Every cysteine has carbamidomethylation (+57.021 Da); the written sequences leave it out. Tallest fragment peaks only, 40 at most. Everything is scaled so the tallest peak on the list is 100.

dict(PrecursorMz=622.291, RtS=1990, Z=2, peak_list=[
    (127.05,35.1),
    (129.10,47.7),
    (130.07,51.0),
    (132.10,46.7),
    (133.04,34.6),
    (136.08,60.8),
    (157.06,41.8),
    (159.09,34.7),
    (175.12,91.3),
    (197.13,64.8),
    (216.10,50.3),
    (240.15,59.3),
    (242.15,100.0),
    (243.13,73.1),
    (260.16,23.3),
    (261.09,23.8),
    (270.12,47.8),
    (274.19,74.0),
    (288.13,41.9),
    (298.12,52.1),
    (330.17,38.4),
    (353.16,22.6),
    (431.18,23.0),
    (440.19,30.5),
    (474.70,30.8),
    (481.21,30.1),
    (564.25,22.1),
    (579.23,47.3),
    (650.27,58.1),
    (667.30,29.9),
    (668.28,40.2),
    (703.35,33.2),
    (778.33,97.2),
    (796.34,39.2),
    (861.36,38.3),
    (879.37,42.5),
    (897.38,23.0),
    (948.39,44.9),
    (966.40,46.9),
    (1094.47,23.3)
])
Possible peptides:
1. EWGSHAQTSQI 99%
PTMs: none; Molecular formula: C53H78N16O19; Calculated monoisotopic mass: 1242.5629 Da; Share of listed intensity explained: 51%; Bond coverage: 5 of 10; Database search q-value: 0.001; From protein: Beta-crystallin A3 (CRYBA1, P05813); Residues: 197-207; Taxon: Homo sapiens; Precursor neutral mass: 1242.567 Da
Ion assignments: 132.10 is y1, 159.09 is imm W, 216.10 is SQ internal, 242.15 is y2-H2O, 243.13 is y2-NH3, 260.16 is y2, 288.13 is a2, 298.12 is b2-H2O, 330.17 is y3-NH3, 353.16 is GSHA internal, 440.19 is b8-H2O 2+, 579.23 is b5-H2O, 650.27 is b6-H2O, 668.28 is b6, 778.33 is b7-H2O, 796.34 is b7, 879.37 is b8-H2O, 897.38 is b8, 966.40 is b9-H2O, 1094.47 is b10-H2O

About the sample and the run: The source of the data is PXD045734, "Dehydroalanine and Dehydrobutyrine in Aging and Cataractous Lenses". Derived from Homo sapiens. The sample: material: lens fiber cells; extract: urea-insoluble fraction; lens region: inner nucleus. Enzyme used for proteolysis: trypsin. The peptide ions were fragmented by HCD; the mass spectrometer was Q Exactive.